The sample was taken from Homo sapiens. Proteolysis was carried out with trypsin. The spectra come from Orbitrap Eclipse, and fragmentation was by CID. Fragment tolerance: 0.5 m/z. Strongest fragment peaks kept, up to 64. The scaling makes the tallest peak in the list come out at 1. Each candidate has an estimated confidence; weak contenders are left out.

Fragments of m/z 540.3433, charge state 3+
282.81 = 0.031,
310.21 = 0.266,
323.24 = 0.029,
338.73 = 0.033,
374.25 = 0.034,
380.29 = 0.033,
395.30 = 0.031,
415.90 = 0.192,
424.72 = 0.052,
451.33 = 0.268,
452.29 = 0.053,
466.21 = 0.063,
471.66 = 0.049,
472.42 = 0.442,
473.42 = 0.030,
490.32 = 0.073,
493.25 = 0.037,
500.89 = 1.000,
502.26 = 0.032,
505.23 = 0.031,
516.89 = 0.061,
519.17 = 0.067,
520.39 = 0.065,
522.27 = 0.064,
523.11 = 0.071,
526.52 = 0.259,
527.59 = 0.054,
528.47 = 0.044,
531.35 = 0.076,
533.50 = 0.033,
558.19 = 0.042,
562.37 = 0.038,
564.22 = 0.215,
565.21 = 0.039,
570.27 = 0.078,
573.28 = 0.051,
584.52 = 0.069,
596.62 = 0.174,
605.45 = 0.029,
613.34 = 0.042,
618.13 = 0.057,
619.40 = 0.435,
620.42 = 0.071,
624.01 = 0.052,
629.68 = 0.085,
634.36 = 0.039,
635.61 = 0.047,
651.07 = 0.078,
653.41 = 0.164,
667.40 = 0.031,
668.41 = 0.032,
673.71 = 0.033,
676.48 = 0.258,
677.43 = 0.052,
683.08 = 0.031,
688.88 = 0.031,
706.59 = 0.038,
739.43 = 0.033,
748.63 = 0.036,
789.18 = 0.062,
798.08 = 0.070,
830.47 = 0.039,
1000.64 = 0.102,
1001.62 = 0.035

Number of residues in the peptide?
Residues: 12.

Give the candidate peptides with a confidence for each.
#1 (tmtpro)-AAAGIAAIGPAK(tmtpro) (99%)

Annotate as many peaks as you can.
y3 2+	310.21
b6 2+	380.29
b7 2+	415.90
y1	451.33
y1 13C	452.29
b8 2+	472.42
a3	490.32
b9 2+	500.89
y2	522.27
y3	619.40
y3 13C	620.42
y4	676.48
y4 13C	677.43
b7	830.47
b9	1000.64
b9 13C	1001.62

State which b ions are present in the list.
b6, b7, b8 and b9.

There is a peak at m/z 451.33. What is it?
The ion observed at m/z 451.33 is y1. It represents the last residue (K), charge 1+.

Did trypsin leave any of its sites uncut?
None were missed.

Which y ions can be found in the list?
y1, y2, y3 and y4.